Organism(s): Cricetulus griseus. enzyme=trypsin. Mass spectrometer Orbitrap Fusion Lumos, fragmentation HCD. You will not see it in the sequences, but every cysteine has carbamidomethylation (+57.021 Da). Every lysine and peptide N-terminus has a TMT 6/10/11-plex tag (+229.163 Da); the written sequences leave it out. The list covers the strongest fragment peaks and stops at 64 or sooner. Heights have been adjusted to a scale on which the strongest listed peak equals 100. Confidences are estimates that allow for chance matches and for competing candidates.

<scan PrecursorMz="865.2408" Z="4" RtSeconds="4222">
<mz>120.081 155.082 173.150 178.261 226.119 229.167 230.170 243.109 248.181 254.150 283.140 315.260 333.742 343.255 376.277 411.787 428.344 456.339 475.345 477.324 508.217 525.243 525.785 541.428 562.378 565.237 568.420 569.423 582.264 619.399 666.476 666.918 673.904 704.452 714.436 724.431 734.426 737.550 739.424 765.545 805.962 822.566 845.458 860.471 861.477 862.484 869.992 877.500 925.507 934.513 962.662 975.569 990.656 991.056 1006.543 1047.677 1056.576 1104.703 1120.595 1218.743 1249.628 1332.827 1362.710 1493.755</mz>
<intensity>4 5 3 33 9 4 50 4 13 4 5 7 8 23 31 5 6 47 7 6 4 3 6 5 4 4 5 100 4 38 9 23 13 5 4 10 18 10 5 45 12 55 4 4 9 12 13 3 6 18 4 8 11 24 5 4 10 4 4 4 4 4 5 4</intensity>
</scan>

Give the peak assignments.
b3 at 569.42, b6 at 822.57, whole tag at 230.17, b2 at 456.34, b5 at 765.55, y4 at 619.40, y1 at 376.28, y13++ at 991.06, b1 at 343.26, y8++ at 666.92, y12++ at 934.51, y5 at 734.43, y11++ at 869.99, y6 at 862.48, y10++ at 805.96, b8 at 990.66, a5 at 737.55, y9++ at 724.43, y14++ at 1056.58, y11-NH3++ at 861.48, b4 at 666.48, GPA internal at 226.12, y7 at 975.57, a1 at 315.26, y2 at 475.35, y12-H2O++ at 925.51, a2 at 428.34, GP internal at 155.08, GPAG internal at 283.14, a3 at 541.43, b9 at 1047.68, y15++ at 1120.60, DKLQ internal at 714.44, y6-NH3 at 845.46, b11 at 1218.74, PVG internal at 254.15, y3 at 562.38, y8 at 1332.83, b10 at 1104.70, NQ internal at 243.11, a8 at 962.66, PAGGNQ internal at 525.24

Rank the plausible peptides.
LILPVGPAGGNQMLEQYDKLQDGSVK
P(correct): 99%

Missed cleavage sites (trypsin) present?
1 missed, following K19.

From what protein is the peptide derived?
Protein-L-isoaspartate O-methyltransferase (H671_2g5640, A0A061IK25), residues 275 to 300; it is shared, with other genes numbering 2.

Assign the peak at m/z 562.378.
The m/z 562.378 peak is y3, meaning the last 3 residues (SVK), charge 1+.